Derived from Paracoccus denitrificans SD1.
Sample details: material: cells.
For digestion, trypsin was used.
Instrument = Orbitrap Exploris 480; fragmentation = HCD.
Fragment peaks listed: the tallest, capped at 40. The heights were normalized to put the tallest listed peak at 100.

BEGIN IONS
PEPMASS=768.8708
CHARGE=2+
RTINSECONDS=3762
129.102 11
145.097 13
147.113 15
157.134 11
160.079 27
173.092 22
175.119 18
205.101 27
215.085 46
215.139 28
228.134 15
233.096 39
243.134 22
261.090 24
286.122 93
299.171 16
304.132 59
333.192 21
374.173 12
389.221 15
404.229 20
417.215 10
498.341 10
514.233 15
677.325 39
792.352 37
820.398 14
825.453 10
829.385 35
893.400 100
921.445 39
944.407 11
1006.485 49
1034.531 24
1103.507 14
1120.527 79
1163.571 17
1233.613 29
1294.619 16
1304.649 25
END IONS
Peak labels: y1 147.11, y2 333.19, y3 404.23, y6 677.33, y7 792.35, y8 893.40, y9 1006.49, y10 1120.53, y11 1233.61, y12 1304.65, b2 233.10, b3 304.13, b4 417.22, y1-18 129.10, y10-17 1103.51, b2-18 215.09, b3-18 286.12, b5-17 514.23, a2 205.10, a4 389.22, internal-TA-28 145.10, internal-TA 173.09, internal-LT 215.14, internal-LN 228.13, internal-ALN 299.17
Assignment: MTALNLTDGSEAWK
Match probability: 0.99
Next best: none
PTMs: none
Chemical formula: C66H105N17O23S
Theoretical neutral mass: 1535.7290 Da
Precursor error: -1.3 ppm
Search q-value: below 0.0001
Protein: Putative dehydrogenase XoxF (xoxF, P29968)
Taxon: Paracoccus denitrificans
Neutral mass: 1535.727 Da
Order taken from the database: M1-T2, G9-E11